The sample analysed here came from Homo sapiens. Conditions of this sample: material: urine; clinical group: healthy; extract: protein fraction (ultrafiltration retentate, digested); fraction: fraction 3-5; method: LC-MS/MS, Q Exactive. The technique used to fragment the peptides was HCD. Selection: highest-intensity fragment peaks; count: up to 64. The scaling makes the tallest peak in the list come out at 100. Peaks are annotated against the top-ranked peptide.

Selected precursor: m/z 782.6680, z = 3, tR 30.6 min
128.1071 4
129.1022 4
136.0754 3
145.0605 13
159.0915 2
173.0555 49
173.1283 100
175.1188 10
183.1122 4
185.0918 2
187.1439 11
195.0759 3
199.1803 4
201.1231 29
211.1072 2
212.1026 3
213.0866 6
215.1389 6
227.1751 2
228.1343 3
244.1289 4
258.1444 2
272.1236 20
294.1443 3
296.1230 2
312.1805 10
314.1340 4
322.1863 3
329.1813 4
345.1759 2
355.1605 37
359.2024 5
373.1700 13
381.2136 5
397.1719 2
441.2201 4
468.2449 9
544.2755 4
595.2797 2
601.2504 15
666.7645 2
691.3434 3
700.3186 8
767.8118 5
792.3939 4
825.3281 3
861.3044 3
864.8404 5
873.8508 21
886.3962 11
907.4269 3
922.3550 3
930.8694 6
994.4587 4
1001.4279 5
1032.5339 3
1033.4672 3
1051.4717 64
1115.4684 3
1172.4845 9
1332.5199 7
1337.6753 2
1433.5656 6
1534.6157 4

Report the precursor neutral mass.
2344.982 Da, calculated as (m/z − 1.00728) × 3.

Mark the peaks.
mz,ion
145.0605,a1
159.0915,imm. W
173.0555,b1
173.1283,int VT-28
175.1188,y1
183.1122,int VT-18
185.0918,int PD-28
187.1439,int TI-28
201.1231,int VT
212.1026,int NP
213.0866,int PD
215.1389,int TI
228.1343,int IN
244.1289,a2
272.1236,b2
296.1230,int PDT-18
312.1805,y2
314.1340,int PDT
329.1813,int TIN
345.1759,a3
355.1605,b3-18
373.1700,b3
441.2201,y3
468.2449,b4-18
601.2504,y4
666.7645,y10(2+)
700.3186,y5
767.8118,y12(2+)
825.3281,y13(2+)
864.8404,y14-18(2+)
873.8508,y14(2+)
886.3962,y6
922.3550,y15-17(2+)
930.8694,y15(2+)
1001.4279,y7
1115.4684,y8
1172.4845,y9
1332.5199,y10
1433.5656,y11
1534.6157,y12

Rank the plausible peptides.
[+43.0058]-EVTINPDTTC[+57.0215]GNDWVC[+57.0215]EHR (99%)

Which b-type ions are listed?
b1, b2 and b3.

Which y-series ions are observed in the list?
y1, y2, y3, y4, y5, y6, y7, y8, y9, y10, y11, y12, y13, y14 and y15.

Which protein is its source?
Pancreatic alpha-amylase (AMY2A, P04746), residues 384 to 402; number of other genes with the same peptide: 4.